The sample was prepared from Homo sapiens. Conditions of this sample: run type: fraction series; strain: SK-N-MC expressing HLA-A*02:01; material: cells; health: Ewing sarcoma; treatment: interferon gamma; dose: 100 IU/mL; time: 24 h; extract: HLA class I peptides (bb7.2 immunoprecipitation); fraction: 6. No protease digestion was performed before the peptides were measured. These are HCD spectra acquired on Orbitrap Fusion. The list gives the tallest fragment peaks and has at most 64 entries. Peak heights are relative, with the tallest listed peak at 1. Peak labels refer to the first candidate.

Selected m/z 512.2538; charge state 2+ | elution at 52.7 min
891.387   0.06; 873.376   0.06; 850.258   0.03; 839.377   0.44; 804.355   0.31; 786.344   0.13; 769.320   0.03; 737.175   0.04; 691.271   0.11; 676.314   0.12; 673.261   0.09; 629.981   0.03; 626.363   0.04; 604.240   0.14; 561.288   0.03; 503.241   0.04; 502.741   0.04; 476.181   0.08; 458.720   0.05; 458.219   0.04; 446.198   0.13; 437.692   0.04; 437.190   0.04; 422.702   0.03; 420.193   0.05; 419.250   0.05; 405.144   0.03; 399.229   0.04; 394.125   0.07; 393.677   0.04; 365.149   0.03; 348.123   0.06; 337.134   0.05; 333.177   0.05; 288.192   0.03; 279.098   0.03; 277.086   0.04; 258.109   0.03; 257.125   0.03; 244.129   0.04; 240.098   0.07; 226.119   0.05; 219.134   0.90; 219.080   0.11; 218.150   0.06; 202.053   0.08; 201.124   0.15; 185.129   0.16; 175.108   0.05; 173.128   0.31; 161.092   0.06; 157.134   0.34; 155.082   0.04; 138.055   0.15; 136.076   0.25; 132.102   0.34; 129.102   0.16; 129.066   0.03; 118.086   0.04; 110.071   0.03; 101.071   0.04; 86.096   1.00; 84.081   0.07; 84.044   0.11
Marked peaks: imm(L/I) at 86.096; y7 at 839.377; a2 at 157.134; imm(Y) at 136.076; b2 at 185.129; y2-NH3 at 201.124; y6 at 676.314; int YDD at 394.125; imm(K-NH3) at 84.081; y2 at 218.150; y3 at 333.177; b8-H2O++ at 458.720; y7++ at 420.193; y5 at 561.288
Rank 1: ALYDDIDKA
Match confidence: confident
Alternative assignments: none
Modified residues: none
Precursor error: +1.0 ppm
Intensity explained: 38%
Backbone bonds with an ion: 5 of 8
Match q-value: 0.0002
Measured neutral mass: 1022.493 Da
Order not fixed by the main ion series: A1-L2, D5-I6, K8-A9
Likely co-fragmented peptide: AM[Oxidation]EQQSISI [z=2] - y1 at 132.102; b2 at 219.080; y2 at 219.134; b3 at 348.123; y4 at 419.250; b4 at 476.181; b5 at 604.240; b6 at 691.271; b7 at 804.355; b8 at 891.387